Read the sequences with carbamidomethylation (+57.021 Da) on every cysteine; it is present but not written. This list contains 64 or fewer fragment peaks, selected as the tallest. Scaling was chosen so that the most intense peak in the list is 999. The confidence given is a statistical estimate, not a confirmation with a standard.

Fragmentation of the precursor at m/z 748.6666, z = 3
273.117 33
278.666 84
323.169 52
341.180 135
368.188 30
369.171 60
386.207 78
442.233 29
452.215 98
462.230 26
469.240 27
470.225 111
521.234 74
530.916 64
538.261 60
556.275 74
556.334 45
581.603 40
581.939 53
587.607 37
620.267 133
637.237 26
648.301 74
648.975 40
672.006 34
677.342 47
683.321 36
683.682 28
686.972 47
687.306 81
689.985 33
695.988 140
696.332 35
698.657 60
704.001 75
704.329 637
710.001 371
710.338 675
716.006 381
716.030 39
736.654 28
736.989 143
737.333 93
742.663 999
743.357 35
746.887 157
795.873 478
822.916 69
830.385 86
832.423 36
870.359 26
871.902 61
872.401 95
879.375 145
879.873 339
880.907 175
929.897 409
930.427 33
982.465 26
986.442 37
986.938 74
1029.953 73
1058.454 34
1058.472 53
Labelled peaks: b3 at 273.117, y4++ at 278.666, b4-H2O at 368.188, y5++ at 369.171, b4 at 386.207, y7++ at 462.230, b5-H2O at 469.240, b5-NH3 at 470.225, b6-H3PO4 at 556.275, y4 at 556.334, y11++ at 683.321, y17+++ at 686.972, y17+++ isotope at 687.306, p-H3PO4+++ at 716.006, y5 at 737.333, p-H2O+++ at 742.663, y13-H3PO4++ at 746.887, y13++ at 795.873, y14-H3PO4++ at 830.385, y14-H2O++ at 870.359, b8 at 879.375, y15-H3PO4++ at 880.907, y15++ at 929.897, y16++ at 986.442, y16++ isotope at 986.938, y17++ at 1029.953, y18++ at 1058.472
Best match: QGSITS(ph)PQANEQSVT(ph)PQRR
Match probability: 50%
Next best: QGSITS(ph)PQANEQS(ph)VTPQRR (50%)
From protein: Serine/arginine repetitive matrix protein 2 (SRRM2, Q9UQ35) | Residues: 852-870 | Protein's organism: Homo sapiens | Measured neutral mass: 2242.978 Da

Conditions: Derived from Homo sapiens. The sample: strain: HEK293T; material: cell lysate; extract: TiO2 phosphopeptide enrichment. Proteins were cut into peptides with trypsin.